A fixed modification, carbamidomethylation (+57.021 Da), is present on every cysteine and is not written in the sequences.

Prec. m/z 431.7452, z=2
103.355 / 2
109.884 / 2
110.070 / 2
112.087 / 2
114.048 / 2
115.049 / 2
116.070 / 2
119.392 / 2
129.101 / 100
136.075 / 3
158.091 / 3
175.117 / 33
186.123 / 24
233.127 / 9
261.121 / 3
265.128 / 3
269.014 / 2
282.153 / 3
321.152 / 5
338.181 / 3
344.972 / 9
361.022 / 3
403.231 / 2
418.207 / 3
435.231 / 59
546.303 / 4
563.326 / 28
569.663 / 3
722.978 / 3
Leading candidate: GGGKKPYR
Probability correct: 99%
Other contenders: none found
Modifications: none | Elemental formula: C38H63N13O10 | Theoretical neutral mass: 861.4821 Da | Explained intensity: 58% | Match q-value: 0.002 | Protein's organism: Streptomyces coelicolor | Precursor neutral mass: 861.476 Da | Residues the ladder does not order: G3-K4
Fragment assignments: y3 at 435.231, y1 at 175.117, y4 at 563.326, internal-GK at 186.123, internal-PY-CO at 233.127, y2-NH3 at 321.152, y4-NH3 at 546.303, b4-H2O at 282.153, y3-NH3 at 418.207, y1-NH3 at 158.091, imm Y at 136.075, internal-PY at 261.121, y2 at 338.181, y7++ at 403.231, imm R-NH3 at 112.087, b2 at 115.049

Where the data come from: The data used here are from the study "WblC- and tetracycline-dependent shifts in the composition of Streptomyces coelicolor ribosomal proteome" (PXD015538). The sample was obtained from Streptomyces coelicolor A3(2). Protease used: trypsin. Spectra from Q Exactive, fragmentation method HCD.